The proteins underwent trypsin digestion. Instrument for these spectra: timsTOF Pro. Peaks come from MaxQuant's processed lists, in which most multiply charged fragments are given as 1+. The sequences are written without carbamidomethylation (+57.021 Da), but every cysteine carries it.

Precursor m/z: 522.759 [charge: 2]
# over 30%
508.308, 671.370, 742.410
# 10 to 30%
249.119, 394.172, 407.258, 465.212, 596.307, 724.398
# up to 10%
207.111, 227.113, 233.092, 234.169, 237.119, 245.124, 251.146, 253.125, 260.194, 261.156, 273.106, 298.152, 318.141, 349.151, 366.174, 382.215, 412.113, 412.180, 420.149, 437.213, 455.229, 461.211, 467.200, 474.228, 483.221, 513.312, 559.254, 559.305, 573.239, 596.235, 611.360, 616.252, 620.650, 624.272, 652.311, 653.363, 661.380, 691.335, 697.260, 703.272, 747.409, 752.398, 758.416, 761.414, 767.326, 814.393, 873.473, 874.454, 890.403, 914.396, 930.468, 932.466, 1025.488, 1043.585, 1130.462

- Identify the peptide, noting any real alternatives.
    GGGMAYTFLK (0.99)

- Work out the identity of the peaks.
  - internal TF, 249.12
- y2, 260.19
- internal FL, 261.16
- internal YTF-H2O, 394.17
- y3, 407.26
- internal YTF, 412.18
- internal AYTF, 483.22
- y4, 508.31
- y5-H2O, 653.36
- y5, 671.37
- y6-H2O, 724.40
- y6, 742.41
- y8, 930.47

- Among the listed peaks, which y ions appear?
  y2, y3, y4, y5, y6 and y8.

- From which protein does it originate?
  Phosphoglycerate kinase 2 (Pgk2, P09041), residues 237 to 246.

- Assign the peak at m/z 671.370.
  m/z 671.370 is assigned as y5, that is, the last 5 residues (YTFLK), charge 1+.

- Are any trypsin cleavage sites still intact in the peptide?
  No site was missed.